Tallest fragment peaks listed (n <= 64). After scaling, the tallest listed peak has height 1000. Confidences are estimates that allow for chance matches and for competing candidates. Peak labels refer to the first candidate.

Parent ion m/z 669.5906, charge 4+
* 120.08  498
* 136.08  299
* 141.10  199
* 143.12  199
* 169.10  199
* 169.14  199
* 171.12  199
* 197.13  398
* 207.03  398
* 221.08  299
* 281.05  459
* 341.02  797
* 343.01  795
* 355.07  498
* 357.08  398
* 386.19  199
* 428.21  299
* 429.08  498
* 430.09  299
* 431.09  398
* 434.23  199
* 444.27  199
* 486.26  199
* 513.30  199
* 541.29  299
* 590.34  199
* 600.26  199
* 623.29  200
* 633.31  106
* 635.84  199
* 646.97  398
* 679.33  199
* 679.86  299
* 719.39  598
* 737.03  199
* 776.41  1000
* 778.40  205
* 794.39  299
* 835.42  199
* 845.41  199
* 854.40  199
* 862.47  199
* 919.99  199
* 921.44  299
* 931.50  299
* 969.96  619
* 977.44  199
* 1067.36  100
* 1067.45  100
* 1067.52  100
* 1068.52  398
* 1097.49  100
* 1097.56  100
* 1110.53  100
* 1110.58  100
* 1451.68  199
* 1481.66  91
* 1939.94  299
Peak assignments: 120.08 (immonium F), 143.12 (a2), 171.12 (b2), 428.21 (b5), 513.30 (a6), 541.29 (b6), 646.97 (y17³⁺), 854.40 (y7), 921.44 (y16²⁺), 969.96 (y17²⁺)
Shortlist:
- AVEAGIPVPAFSTALSFYDGYRSEK | 0.90
Mods: none
Formula: C123H183N29O38
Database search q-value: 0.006
Order not shown by the fragments: A1-V2, E3-G5, P7-V8, A10-Y18, D19-K25

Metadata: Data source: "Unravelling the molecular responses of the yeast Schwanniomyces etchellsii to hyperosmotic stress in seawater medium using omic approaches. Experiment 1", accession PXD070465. Protease used: trypsin. Measurements were performed with TripleTOF 6600+ as the instrument.